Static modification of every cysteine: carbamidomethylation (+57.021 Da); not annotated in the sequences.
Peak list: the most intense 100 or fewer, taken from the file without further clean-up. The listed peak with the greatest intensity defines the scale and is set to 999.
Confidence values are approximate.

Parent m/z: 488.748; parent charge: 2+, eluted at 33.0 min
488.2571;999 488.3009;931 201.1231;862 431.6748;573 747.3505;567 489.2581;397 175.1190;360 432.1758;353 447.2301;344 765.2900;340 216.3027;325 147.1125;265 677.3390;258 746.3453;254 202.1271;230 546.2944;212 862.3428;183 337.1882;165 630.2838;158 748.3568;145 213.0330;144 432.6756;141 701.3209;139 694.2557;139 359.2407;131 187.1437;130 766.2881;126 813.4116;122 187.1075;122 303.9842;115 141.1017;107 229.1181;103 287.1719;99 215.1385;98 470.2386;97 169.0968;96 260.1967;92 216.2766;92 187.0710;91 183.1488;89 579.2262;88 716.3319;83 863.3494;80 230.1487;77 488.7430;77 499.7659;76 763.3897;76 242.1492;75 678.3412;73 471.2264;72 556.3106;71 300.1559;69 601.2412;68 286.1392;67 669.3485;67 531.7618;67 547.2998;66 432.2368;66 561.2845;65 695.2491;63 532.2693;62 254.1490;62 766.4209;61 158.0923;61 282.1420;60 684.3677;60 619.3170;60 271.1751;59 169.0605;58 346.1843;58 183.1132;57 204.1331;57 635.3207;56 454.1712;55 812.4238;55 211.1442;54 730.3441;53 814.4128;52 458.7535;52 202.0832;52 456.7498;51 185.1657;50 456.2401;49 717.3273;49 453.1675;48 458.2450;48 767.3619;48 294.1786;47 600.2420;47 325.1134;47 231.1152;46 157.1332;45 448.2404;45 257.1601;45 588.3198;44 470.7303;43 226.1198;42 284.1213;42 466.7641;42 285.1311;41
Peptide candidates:
1) EGIMVTGNR (secure, 99%)
Modifications: none; Monoisotopic mass: 975.4808 Da; Matched intensity: 12%; Bond coverage: 6 of 8; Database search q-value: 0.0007; Measured neutral mass: 975.481 Da; Order taken from the database: E1-G2, G7-N8
Annotated peaks:
y1: 175.12
y3: 346.18
y4: 447.23
y5: 546.29
y6: 677.34
b2: 187.07
b3: 300.16
y1-NH3: 158.09
b2-H2O: 169.06
b3-H2O: 282.14
y5 iso1: 547.30
y6 iso1: 678.34

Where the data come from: Sample species: Bos taurus. Recorded for this sample: material: testes parenchyma. The proteins were cleaved with trypsin. MS instrument: Q Exactive | fragmentation: HCD.